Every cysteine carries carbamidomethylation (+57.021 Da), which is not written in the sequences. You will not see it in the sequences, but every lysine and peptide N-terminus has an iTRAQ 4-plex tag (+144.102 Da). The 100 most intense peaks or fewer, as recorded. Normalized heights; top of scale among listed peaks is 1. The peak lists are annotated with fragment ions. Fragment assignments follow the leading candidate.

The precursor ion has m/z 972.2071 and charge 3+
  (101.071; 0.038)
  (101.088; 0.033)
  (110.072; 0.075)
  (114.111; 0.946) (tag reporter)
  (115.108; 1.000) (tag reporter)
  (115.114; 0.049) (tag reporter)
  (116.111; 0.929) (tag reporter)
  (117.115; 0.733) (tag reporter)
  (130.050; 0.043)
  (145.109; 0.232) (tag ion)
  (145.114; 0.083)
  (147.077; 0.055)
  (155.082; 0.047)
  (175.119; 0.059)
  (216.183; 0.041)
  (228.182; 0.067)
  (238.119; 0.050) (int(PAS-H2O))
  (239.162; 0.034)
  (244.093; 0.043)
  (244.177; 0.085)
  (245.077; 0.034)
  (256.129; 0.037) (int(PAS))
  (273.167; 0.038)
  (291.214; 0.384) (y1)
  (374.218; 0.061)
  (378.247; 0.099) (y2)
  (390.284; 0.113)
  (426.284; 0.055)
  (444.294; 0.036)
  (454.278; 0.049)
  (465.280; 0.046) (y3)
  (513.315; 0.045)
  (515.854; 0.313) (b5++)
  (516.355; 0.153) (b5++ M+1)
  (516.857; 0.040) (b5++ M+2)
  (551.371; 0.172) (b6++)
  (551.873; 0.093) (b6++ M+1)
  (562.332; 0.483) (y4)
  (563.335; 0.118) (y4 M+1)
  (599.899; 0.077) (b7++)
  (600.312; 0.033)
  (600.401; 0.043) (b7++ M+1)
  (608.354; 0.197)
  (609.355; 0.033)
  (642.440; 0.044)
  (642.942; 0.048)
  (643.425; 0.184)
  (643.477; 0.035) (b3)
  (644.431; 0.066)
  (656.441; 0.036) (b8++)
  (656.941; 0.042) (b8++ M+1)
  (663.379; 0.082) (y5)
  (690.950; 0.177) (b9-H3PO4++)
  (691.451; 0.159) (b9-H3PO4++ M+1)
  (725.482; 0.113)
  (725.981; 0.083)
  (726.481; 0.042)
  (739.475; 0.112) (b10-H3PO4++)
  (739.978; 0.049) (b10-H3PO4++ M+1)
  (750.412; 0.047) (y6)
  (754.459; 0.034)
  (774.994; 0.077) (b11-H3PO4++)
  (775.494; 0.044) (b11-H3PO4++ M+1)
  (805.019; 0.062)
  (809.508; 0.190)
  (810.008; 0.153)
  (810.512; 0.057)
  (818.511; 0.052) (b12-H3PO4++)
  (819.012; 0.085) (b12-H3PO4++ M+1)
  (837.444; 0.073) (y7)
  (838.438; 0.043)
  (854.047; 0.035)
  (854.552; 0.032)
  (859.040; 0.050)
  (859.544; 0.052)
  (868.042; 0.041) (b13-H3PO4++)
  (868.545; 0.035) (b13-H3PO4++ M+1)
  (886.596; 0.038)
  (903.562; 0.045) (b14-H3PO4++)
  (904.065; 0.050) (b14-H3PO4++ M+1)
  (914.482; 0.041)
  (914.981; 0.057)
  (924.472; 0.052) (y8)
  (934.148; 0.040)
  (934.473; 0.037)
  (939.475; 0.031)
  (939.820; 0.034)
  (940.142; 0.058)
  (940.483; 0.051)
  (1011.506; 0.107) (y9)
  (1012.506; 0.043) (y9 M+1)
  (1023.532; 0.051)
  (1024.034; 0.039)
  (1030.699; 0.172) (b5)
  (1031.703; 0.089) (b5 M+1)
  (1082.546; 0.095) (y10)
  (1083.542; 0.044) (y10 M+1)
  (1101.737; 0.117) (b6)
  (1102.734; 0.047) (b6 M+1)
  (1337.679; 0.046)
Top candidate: LLKKDAPIS(ph)PASVASSSSTPSSK
Confidence: very high
PTMs: phosphorylation on S9; Chemical formula: C113[13C]12H217N30[15N]4O42P; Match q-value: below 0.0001; Source protein: Transducin-like enhancer protein 4 (Tle4, Q62441); Location: 284-306; Measured neutral mass: 2913.599 Da; Order not fixed by the main ion series: L1-K3, K4-D5, S9-V13

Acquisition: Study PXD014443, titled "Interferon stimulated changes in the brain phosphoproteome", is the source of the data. Species sampled: Mus musculus. The sample: material: primary astrocytes; extract: singly phosphorylated peptides; fraction: 2. The digesting enzyme was trypsin. Instrument | Q Exactive.